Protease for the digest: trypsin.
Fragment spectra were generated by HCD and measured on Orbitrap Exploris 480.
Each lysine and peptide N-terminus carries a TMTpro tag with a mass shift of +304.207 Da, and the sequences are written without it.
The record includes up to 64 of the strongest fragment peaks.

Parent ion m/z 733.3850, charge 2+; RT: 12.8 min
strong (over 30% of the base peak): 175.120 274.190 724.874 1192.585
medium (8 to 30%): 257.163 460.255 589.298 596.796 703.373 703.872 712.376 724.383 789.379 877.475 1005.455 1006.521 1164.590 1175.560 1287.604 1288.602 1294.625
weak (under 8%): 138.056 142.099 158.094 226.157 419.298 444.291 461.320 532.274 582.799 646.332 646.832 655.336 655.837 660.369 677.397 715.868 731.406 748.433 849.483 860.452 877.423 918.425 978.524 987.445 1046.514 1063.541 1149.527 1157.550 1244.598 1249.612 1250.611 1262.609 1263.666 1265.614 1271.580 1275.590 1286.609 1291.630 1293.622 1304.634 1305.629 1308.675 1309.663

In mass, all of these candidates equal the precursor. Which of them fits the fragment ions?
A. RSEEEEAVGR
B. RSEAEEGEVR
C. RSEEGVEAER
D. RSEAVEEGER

Choice B, RSEAEEGEVR. How many b and y ions does each candidate match? 8 for A, 17 for B, 8 for C and 9 for D.

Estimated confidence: confident, 99%
Matched peaks: y(1)-NH3 (158.09), y(1) (175.12), y(2)-NH3 (257.16), y(2) (274.19), y(4) (460.26), b(1) (461.32), b(7) 2+ (532.27), y(5) (589.30), b(8) 2+ (596.80), b(9) 2+ (646.33), b(9) 2+ M+1 (646.83), b(3)-NH3 (660.37), b(3) (677.40), p-H2O 2+ (724.38), p-NH3 2+ (724.87), b(4)-NH3 (731.41), b(4) (748.43), y(7) (789.38), a(5) (849.48), b(5)-NH3 (860.45), b(5) (877.48), y(8) (918.43), a(6) (978.52), y(9)-H2O (987.45), y(9) (1005.46), b(6) (1006.52), b(7)-NH3 (1046.51), b(7) (1063.54), a(8) (1164.59), b(8)-NH3 (1175.56), b(8) (1192.59)